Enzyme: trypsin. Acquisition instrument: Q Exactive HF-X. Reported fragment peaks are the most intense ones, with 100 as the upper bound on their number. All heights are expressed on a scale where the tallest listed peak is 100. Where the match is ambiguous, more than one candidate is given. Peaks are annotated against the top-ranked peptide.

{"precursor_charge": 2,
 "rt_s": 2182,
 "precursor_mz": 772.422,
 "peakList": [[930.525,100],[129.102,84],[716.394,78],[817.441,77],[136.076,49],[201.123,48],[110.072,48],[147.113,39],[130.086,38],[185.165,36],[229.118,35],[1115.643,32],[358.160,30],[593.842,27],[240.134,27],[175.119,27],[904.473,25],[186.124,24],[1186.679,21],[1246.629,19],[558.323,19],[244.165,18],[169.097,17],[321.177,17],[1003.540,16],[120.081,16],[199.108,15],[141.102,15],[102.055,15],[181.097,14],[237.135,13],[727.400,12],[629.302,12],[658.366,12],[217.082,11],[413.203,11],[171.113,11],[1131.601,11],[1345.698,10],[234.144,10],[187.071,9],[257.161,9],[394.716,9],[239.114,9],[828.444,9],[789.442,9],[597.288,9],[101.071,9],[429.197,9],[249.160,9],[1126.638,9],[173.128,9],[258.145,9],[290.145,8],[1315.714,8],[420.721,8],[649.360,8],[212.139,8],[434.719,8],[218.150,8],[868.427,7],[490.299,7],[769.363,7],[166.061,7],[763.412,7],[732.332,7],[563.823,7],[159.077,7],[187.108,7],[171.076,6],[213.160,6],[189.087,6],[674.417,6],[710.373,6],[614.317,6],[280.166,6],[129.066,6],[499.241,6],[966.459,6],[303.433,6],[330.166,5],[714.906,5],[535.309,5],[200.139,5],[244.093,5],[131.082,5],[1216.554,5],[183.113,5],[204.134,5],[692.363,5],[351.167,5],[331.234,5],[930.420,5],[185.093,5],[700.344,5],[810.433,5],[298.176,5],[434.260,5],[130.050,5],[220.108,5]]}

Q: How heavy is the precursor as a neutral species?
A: That works out to 1542.829 Da: (m/z − 1.00728) × 2.

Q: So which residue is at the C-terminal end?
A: Arginine, written R.

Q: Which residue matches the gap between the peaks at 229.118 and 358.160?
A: Gap 129.042: glutamate (E), residue mass 129.043.

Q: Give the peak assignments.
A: 175.119 -> y1, 490.299 -> y4, 716.394 -> y6, 817.441 -> y7, 930.525 -> y8, 1115.643 -> y9, 558.323 -> y9++, 1186.679 -> y10, 593.842 -> y10++, 1315.714 -> y11, 658.366 -> y11++, 714.906 -> y12++, 229.118 -> b2, 358.160 -> b3, 429.197 -> b4, 614.317 -> b5, 727.400 -> b6, 828.444 -> b7, 649.360 -> y11-H2O++, 597.288 -> b5-NH3, 710.373 -> b6-NH3, 810.433 -> b7-H2O, 201.123 -> a2, 330.166 -> a3, 763.412 -> precursor-H2O++, 102.055 -> imm. E

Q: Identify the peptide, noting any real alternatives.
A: DLEAK[Carbamidomethyl]LTPETLTR
Probability: 90%
Alternatives: -

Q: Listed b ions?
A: b2, b3, b4, b5, b6 and b7.

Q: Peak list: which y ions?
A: y1, y4, y6, y7, y8, y9, y10, y11 and y12.